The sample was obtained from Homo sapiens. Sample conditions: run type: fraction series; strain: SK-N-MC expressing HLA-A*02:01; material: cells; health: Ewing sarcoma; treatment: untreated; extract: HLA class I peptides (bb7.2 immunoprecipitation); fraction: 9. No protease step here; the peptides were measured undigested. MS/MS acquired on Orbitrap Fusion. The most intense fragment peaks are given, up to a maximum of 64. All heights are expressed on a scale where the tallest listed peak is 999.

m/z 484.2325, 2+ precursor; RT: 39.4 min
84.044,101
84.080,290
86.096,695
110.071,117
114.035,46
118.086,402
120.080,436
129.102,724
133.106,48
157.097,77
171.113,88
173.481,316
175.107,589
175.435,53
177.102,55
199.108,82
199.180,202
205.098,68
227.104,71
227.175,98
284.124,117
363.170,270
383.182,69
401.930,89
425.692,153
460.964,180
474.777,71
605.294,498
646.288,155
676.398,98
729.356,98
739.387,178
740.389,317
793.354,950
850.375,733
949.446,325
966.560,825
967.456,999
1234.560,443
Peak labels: 118.086 [y1 +V]; 175.107 [y2 +G]; 605.294 [y6]; 363.170 [b3 +KSM(+15.99)]; 646.288 [b6 +PEG]; 793.354 [b7 +F]; 850.375 [b8 +G]; 425.692 [b8 2+]; 157.097 [y2-H2O]; 199.108 [b2-NH3]; 729.356 [b7-CH4SO]; 967.456 [precursor]; 284.124 [int PEG]; 84.044 [immonium E-H2O]; 84.080 [immonium K-NH3]; 120.080 [immonium F]
Putative IDs: {"KSM(+15.99)PEGFGV": "confident"}
Calculated mass: 966.4481 Da | Error: +2.5 ppm | Share of listed intensity explained: 53% | Bond coverage: 4 of 8 | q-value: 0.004 | Taxon: Homo sapiens | Order taken from the database: K1-M3, P4-G6